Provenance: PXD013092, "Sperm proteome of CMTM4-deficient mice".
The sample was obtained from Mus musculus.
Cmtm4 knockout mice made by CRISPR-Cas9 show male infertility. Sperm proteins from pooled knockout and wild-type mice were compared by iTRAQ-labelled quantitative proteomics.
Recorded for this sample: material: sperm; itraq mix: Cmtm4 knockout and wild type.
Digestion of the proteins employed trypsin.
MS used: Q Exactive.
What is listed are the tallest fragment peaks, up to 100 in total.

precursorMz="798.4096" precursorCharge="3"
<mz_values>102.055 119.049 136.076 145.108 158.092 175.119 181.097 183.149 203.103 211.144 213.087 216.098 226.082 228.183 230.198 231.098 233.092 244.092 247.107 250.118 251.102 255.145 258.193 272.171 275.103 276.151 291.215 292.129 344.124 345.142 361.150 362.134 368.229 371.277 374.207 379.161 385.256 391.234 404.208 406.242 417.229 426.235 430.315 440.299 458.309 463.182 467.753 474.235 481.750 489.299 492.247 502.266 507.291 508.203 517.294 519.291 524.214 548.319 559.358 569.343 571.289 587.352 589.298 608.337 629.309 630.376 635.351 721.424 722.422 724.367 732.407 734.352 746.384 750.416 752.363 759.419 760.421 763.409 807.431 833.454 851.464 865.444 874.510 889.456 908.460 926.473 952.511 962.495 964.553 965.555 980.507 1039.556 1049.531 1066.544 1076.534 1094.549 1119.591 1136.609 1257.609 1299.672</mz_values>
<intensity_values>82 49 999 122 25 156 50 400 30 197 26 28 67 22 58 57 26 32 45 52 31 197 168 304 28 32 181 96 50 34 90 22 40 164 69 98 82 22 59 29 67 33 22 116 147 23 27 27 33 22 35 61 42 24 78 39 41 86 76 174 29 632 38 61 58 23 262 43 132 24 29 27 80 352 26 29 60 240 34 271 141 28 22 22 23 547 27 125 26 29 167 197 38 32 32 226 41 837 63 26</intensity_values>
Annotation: 175.119 y1; 272.171 y2; 385.256 y3; 548.319 y4; 635.351 y5; 763.409 y6; 926.473 y7; 1039.556 y8; 1136.609 y9; 1299.672 y10; 258.193 b1; 371.277 b2; 458.309 b3; 587.352 b4; 750.416 b5; 851.464 b6; 980.507 b7; 1094.549 b8; 1257.609 b9; 158.092 y1-NH3; 255.145 y2-NH3; 368.229 y3-NH3; 746.384 y6-NH3; 908.460 y7-H2O; 1119.591 y9-NH3; 440.299 b3-H2O; 569.343 b4-H2O; 732.407 b5-H2O; 833.454 b6-H2O; 962.495 b7-H2O; 1076.534 b8-H2O; 230.198 a1; 430.315 a3; 559.358 a4; 722.422 a5; 952.511 a7; 183.149 int(PI-CO); 203.103 int(TE-CO); 211.144 int(PI); 213.087 int(TE-H2O); 216.098 int(QS); 226.082 int(EN-H2O); 231.098 int(TE); 233.092 int(SY-H2O); 244.092 int(EN); 251.102 int(SY); 292.129 int(YQ); 345.142 int(TEN); 361.150 int(YQS-H2O); 374.207 int(YPI); 379.161 int(YQS); 492.247 int(IYQS); 502.266 int(PIYQ); 508.203 int(YTEN); 589.298 int(PIYQS); 752.363 int(PIYQSY); 102.055 imm E; 136.076 imm Y; 145.108 tag ion
Possible sequences:
  [iTRAQ4plex]-LLSEYTENYPIYQSYLPR (prob. 0.99)
Chemical formula: C109[13C]3H165N24[15N]O33
Share of listed intensity explained: 84%
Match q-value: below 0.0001
From protein: Stabilizer of axonemal microtubules 1 (Saxo1, B1AXP3)
Residues: 34-51
Organism: Mus musculus
Stretches of unproven order: none